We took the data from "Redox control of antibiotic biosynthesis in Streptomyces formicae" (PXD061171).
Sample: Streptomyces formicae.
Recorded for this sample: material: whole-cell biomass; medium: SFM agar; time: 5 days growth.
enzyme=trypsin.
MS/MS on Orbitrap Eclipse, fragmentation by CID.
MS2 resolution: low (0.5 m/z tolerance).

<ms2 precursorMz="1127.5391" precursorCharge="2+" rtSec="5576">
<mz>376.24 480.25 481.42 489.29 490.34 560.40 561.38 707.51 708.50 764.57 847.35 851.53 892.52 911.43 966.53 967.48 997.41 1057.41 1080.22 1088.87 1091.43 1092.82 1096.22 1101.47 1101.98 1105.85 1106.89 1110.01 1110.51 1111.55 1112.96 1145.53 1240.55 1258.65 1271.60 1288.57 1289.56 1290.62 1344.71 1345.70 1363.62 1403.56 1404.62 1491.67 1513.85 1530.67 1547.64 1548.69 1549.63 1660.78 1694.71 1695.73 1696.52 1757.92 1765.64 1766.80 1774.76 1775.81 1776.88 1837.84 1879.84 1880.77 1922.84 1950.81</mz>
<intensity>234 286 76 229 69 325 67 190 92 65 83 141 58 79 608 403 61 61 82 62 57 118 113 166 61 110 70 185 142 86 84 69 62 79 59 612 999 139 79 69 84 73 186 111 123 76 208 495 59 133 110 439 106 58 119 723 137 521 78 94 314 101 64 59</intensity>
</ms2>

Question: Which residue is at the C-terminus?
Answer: R = arginine.

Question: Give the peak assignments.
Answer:
y4: 480.25
y8: 997.41
y11 +GSF: 1288.57
y12 +D: 1403.56
y14 +GS: 1547.64
y15 +F: 1694.71
y16 +A: 1765.64
b1 +[TMTpro]-A: 376.24
b2 +I: 489.29
b3 +A: 560.40
b4 +F: 707.51
b5 +G: 764.57
b6 +S: 851.53
b7 +D: 966.53
b9 +GS: 1110.51
b11 +FS: 1344.71
b14 +WED: 1774.76
y7-H2O: 892.52
y11-NH3: 1271.60
y4+i: 481.42
b2+i: 490.34
b3+i: 561.38
b4+i: 708.50
b7+i: 967.48
b9+i: 1111.55
b11+i: 1345.70

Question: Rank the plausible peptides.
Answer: [TMTpro]-AIAFGSDGSFSWEDFSAR
Match confidence: 99%
Other candidates: none

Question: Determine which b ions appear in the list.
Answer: b1, b2, b3, b4, b5, b6, b7, b9, b11 and b14.

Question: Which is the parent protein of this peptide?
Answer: Methionine--tRNA ligase (metG, A0A291QCJ5), residues 344 to 361.